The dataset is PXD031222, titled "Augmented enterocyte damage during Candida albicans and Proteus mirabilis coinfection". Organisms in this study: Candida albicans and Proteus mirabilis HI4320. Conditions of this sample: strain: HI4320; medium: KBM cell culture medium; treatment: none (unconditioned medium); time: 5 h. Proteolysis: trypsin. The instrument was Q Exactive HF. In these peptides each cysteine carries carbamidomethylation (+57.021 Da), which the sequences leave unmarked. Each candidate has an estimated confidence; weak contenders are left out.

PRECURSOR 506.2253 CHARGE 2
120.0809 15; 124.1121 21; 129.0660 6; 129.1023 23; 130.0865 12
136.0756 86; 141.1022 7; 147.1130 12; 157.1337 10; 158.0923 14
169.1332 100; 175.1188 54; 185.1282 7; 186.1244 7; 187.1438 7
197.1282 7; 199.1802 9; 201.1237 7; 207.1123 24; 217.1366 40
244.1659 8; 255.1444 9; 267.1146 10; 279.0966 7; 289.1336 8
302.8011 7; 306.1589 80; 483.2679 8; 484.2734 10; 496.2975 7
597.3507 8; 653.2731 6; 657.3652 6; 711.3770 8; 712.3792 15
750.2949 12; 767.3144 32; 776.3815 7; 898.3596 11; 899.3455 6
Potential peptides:
#1 LMNTMDMR 99%
Error: +1.3 ppm
Organism: Proteus mirabilis
Precursor neutral mass: 1010.436 Da
Stretches of unproven order: T4-D6
Peak labels:
175.1188	y1
306.1589	y2
653.2731	y5
767.3144	y6
898.3596	y7
158.0923	y1-NH3
289.1336	y2-NH3
750.2949	y6-NH3
217.1366	a2